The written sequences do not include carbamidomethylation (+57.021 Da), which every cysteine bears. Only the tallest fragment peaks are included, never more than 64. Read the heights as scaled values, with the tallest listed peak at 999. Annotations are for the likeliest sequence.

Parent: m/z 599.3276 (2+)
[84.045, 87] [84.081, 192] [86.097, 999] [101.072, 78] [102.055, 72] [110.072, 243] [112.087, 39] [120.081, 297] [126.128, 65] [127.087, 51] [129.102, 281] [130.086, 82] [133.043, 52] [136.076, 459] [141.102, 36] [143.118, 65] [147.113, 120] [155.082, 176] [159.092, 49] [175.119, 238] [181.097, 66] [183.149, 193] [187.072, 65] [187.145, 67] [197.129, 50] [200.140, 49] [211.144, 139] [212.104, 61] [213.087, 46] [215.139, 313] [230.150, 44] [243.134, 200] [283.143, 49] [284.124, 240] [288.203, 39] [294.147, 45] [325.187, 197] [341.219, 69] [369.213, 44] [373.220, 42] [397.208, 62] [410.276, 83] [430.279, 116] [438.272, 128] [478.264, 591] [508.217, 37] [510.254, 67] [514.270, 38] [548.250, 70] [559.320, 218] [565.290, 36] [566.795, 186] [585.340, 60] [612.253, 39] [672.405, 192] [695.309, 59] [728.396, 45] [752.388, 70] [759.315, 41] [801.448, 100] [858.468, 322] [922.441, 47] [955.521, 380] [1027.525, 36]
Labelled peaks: y1 +R 175.12, y2 +L 288.20, y4 +AA 430.28, y5 +E 559.32, y6 +I 672.41, y7 +E 801.45, y8 +G 858.47, y9 +P 955.52, y9++ 478.26, b2 +IE 243.13, b4 +PG 397.21, a2 215.14, a4 369.21, internal PG-CO 127.09, internal PG 155.08, internal GE 187.07, internal EPG 284.12, imm. E-H2O 84.05, imm. L/I 86.10, imm. E 102.06, imm. R-NH3 112.09
Possible sequences: {"IEPGEIEAALR": "99%"}
Modifications: none; Error: +0.5 ppm; Bonds covered: 8 of 10; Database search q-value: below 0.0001; Protein's organism: Myxococcus xanthus; Observed mass: 1196.641 Da; Order taken from the database: I1-E2

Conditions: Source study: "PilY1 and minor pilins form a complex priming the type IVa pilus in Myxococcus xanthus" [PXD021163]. Taxon: Myxococcus xanthus DK 1622. Sample conditions: strain: DK1622 derivative. The protein sample was treated with trypsin for digestion. Data acquired on Q Exactive.